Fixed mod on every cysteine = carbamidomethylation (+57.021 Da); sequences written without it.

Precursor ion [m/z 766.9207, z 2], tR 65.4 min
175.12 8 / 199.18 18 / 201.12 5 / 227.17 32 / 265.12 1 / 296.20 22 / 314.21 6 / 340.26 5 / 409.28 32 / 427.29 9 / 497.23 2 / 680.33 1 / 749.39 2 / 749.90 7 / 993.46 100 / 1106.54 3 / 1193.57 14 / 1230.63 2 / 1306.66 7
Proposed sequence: LLLSIPSELGYGDR [0.90]
Modifications: none
Calculated mass: 1531.8246 Da
Precursor mass error: +1.5 ppm
Explained intensity: 95%
Cleavages seen: 6 of 13
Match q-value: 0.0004
Observed mass: 1531.827 Da
Marked peaks: 175.12 y1, 199.18 a2, 201.12 int LS, 227.17 b2, 296.20 int LLS-H2O, 314.21 int LLS, 340.26 b3, 409.28 b4-H2O, 427.29 b4, 497.23 y9^2+, 680.33 y6, 993.46 y9, 1106.54 y10, 1193.57 y11, 1306.66 y12

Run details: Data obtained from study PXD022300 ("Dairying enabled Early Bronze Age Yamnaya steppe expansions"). Experimental condition: organism: Homo sapiens; material: dental calculus (ancient). Proteolysis: trypsin. Instrument used: Q Exactive HF.